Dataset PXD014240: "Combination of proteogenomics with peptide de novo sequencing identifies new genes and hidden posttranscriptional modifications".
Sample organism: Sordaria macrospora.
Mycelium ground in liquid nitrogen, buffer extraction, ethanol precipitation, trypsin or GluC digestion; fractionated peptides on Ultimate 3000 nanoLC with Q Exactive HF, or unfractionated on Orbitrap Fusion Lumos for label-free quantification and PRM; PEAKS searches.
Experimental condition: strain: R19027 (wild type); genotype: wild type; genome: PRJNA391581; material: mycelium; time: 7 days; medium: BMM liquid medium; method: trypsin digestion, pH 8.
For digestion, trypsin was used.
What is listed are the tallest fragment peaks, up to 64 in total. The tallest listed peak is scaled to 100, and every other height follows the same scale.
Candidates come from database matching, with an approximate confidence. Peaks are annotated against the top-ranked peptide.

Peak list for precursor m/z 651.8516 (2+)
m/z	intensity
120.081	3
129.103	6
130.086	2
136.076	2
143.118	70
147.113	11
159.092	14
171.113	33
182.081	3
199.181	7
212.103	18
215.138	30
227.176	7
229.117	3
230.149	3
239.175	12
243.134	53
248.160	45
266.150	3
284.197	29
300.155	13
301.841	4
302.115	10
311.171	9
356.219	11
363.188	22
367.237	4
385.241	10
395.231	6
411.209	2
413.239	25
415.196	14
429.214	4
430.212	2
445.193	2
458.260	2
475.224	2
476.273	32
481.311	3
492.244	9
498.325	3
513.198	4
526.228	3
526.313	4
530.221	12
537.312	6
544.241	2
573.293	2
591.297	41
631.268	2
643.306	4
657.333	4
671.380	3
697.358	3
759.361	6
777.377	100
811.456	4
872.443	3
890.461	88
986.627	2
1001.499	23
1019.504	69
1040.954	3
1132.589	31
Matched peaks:
147.113 → y1
248.160 → y2
363.188 → y3
476.273 → y4
591.297 → y5
777.377 → y6
890.461 → y7
1019.504 → y8
1132.589 → y9
171.113 → b2
284.197 → b3
413.239 → b4
129.103 → y1-H2O
130.086 → y1-NH3
230.149 → y2-H2O
458.260 → y4-H2O
573.293 → y5-H2O
759.361 → y6-H2O
872.443 → y7-H2O
1001.499 → y8-H2O
395.231 → b4-H2O
143.118 → a2
385.241 → a4
199.181 → internal II-CO
215.138 → internal IE-CO
227.176 → internal II
229.117 → internal DL
243.134 → internal IE
302.115 → internal WD
356.219 → internal IIE
415.196 → internal LWD
429.214 → internal ELW
445.193 → internal DLDT
530.221 → internal WDLD
544.241 → internal ELWD
159.092 → immonium W
Peptide: GIIELWDLDTK
Estimated confidence: 99%
Precursor error: +1.5 ppm; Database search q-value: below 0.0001; Protein match: Peptidase M20 dimerisation domain-containing protein (SMACR_03339, A0A8S8ZIS1); Protein positions: 477-487; Precursor neutral mass: 1301.689 Da; Stretches of unproven order: G1-I2